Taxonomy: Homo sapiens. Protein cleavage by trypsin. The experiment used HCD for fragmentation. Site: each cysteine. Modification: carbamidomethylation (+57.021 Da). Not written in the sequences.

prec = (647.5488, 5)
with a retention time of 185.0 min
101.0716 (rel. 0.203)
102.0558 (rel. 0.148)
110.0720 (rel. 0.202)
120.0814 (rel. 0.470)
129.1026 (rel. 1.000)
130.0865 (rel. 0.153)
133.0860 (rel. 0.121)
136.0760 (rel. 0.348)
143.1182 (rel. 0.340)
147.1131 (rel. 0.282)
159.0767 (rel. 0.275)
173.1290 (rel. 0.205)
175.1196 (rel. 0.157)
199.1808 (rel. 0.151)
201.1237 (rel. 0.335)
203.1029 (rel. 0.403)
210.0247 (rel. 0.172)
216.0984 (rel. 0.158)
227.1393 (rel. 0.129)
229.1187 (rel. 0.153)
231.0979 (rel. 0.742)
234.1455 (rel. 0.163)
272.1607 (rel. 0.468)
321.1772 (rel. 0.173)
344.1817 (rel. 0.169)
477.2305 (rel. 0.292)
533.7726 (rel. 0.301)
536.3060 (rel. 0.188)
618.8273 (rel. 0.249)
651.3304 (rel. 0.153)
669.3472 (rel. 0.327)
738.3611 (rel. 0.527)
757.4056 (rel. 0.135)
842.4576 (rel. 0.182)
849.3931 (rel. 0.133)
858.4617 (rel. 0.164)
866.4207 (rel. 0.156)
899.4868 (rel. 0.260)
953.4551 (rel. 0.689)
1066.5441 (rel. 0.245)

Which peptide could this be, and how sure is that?
TELADKVTKLQVELDNVTGLLSQSDSKSSK (confidence 99%)

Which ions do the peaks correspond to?
147.1131 is y1; 234.1455 is y2; 321.1772 is y3; 536.3060 is y5; 651.3304 is y6; 738.3611 is y7; 866.4207 is y8; 953.4551 is y9; 477.2305 is y9²⁺; 1066.5441 is y10; 533.7726 is y10²⁺; 618.8273 is y12²⁺; 669.3472 is y13²⁺; 231.0979 is b2; 344.1817 is b3; 757.4056 is b7; 858.4617 is b8; 842.4576 is b15²⁺; 899.4868 is b16²⁺; 129.1026 is y1-H2O; 130.0865 is y1-NH3; 849.3931 is y8-NH3; 203.1029 is a2; 159.0767 is int TG; 173.1290 is int VT-CO; 201.1237 is int VT; 216.0984 is int SQ; 229.1187 is int VE; 272.1607 is int TGL; 101.0716 is imm(Q); 102.0558 is imm(E)

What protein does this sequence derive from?
Myosin-9 (MYH9, P35579), residues 1269 to 1298.

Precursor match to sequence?
Computed m/z 647.5480, giving +1.2 ppm error.

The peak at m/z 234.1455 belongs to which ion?
The ion at m/z 234.1455 is y2, corresponding to the last 2 residues (SK), charge 1+.

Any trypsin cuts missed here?
3, C-terminal to K6, K9 and K27.